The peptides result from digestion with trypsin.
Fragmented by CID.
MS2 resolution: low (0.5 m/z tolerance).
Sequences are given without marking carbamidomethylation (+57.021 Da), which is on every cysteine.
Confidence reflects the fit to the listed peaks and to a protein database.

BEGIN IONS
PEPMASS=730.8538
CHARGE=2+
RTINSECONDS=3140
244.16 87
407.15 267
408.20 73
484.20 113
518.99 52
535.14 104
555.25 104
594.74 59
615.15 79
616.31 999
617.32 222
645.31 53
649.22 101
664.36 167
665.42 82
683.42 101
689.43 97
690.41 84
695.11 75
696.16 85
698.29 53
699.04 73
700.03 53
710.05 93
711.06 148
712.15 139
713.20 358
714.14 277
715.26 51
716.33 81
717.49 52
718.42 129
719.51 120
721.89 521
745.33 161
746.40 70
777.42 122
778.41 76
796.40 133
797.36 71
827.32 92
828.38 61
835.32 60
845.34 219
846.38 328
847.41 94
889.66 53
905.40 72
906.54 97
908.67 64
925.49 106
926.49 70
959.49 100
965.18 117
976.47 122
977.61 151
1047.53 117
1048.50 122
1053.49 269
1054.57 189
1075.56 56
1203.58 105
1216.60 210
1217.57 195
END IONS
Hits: {"WAEDLTEPGSSLR": "high, 99%"}
Calculated mass: 1459.6943 Da
Explained intensity: 37%
Cleavages seen: 5 of 12
Ion assignments: b4-18 = 484.20, b5 = 615.15, y6 = 616.31, y6 isotope = 617.32, b6-18 = 698.29, b6 = 716.33, precursor-18^2+ = 721.89, y7 = 745.33, y7 isotope = 746.40, b7-18 = 827.32, b7 = 845.34, y8 = 846.38, y8 isotope = 847.41, y9 = 959.49, y11 = 1203.58